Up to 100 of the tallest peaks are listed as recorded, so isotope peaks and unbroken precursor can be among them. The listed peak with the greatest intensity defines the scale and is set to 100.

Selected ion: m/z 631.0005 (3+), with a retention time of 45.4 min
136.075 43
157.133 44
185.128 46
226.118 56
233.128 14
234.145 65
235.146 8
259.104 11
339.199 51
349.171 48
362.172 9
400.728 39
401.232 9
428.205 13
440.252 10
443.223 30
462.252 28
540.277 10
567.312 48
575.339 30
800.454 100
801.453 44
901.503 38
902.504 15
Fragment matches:
136.075  imm(Y)
157.133  a2
185.128  b2
226.118  int PQ
234.145  y2
235.146  y2 M+1
259.104  int SGN
339.199  int PQI
349.171  y3
362.172  int PYT
400.728  y7^2+
401.232  y7^2+ M+1
440.252  int TPQI
443.223  b5
462.252  y4
540.277  b6
567.312  int PQIIN[Deamidated]
575.339  y5
800.454  y7
801.453  y7 M+1
901.503  y8
902.504  y8 M+1
Top hit: LASGNPYTSVTPQIIN[Deamidated]SK, 99%
Molecular formula: C83H135N21O29
Monoisotopic mass: 1889.9735 Da
Matched intensity: 97%
Bonds covered: 9 of 17
Observed mass: 1889.980 Da
Order not fixed by the main ion series: L1-A2, S3-N5, Y7-V10, P12-Q13, S17-K18

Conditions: The biological material was derived from Xenopus laevis. Cleaved with trypsin. MS instrument: Q Exactive Plus.